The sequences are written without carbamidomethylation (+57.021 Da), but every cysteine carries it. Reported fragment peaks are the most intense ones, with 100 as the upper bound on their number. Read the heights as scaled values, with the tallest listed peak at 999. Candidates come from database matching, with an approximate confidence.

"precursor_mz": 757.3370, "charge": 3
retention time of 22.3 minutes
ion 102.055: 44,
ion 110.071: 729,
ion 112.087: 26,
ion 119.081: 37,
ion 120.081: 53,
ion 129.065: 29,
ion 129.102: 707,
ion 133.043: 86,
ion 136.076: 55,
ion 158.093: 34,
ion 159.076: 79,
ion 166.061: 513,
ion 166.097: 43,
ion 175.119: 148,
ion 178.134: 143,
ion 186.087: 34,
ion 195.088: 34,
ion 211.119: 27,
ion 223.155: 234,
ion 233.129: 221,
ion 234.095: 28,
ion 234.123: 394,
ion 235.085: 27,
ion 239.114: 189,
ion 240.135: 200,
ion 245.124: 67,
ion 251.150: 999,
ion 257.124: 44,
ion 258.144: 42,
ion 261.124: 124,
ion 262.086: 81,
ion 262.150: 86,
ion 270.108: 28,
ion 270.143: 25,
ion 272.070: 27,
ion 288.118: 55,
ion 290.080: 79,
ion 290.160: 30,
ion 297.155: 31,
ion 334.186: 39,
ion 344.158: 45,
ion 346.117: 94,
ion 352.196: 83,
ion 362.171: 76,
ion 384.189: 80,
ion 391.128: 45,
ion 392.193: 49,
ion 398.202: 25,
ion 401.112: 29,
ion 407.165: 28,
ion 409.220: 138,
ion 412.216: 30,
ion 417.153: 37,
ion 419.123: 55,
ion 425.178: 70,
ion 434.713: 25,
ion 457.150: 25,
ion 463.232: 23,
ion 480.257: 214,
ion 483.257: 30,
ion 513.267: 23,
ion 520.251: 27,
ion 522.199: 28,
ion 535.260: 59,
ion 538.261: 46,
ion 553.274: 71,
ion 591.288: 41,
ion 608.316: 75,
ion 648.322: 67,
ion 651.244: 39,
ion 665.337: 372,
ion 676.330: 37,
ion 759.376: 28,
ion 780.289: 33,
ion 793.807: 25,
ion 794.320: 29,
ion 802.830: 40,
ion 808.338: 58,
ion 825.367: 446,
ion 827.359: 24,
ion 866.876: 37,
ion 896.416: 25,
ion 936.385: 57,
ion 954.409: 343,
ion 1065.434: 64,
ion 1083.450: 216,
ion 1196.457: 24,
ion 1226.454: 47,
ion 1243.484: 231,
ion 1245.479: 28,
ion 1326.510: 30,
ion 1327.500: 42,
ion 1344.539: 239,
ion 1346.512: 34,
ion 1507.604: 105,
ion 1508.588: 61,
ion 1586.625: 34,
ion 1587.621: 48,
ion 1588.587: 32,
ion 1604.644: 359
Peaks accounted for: 175.119 [y1 +R]; 262.150 [y2 +S]; 480.257 [y4 +AF]; 608.316 [y5 +Q]; 665.337 [y6 +G]; 825.367 [y7 +C]; 954.409 [y8 +E]; 1083.450 [y9 +E]; 1243.484 [y10 +C]; 1344.539 [y11 +T]; 1507.604 [y12 +Y]; 1604.644 [y13 +P]; 802.830 [y13 2+]; 866.876 [y14 2+ +K]; 251.150 [b2 +IH]; 352.196 [b3 +T]; 409.220 [b4 +G]; 538.261 [b5 +E]; 158.093 [y1-NH3]; 245.124 [y2-NH3]; 392.193 [y3-NH3]; 463.232 [y4-NH3]; 591.288 [y5-NH3]; 808.338 [y7-NH3]; 1065.434 [y9-H2O]; 1226.454 [y10-NH3]; 1326.510 [y11-H2O]; 1327.500 [y11-NH3]; 1586.625 [y13-H2O]; 1587.621 [y13-NH3]; 334.186 [b3-H2O]; 520.251 [b5-H2O]; 223.155 [a2]; 159.076 [internal-TG]; 186.087 [internal-GQ]; 211.119 [internal-HT-CO]; 233.129 [internal-PY-CO]; 239.114 [internal-HT]; 240.135 [internal-EK-H2O]; 257.124 [internal-GQA]; 258.144 [internal-EK]; 261.124 [internal-PY]; 262.086 [internal-TC]; 270.108 [internal-TGE-H2O]; 272.070 [internal-CE-H2O]; 288.118 [internal-TGE]; 290.080 [internal-CE]; 344.158 [internal-PYT-H2O]; 346.117 [internal-CGQ]; 362.171 [internal-PYT]; 391.128 [internal-TCE]; 401.112 [internal-CEE-H2O]; 412.216 [internal-GEKP]; 417.153 [internal-CGQA]; 419.123 [internal-CEE]; 425.178 [internal-HTGE]; 522.199 [internal-PYTC]; 651.244 [internal-PYTCE]; 780.289 [internal-PYTCEE]; 102.055 [Imm-E]; 110.071 [Imm-H]; 112.087 [Imm-R-NH3]; 120.081 [Imm-F]; 133.043 [Imm-C(cam)]; 136.076 [Imm-Y]
Call: IHTGEKPYTCEECGQAFSR
Assignment confidence: 0.99
Molecular formula: C95H144N28O33S2
Calculated monoisotopic mass: 2268.9892 Da
Error: -0.0 ppm
Observed mass: 2268.989 Da

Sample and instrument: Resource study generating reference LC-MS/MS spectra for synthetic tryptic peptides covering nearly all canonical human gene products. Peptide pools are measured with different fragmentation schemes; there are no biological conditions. Ion dissociation was performed by HCD. No biological sample was used; the peptides were synthesised.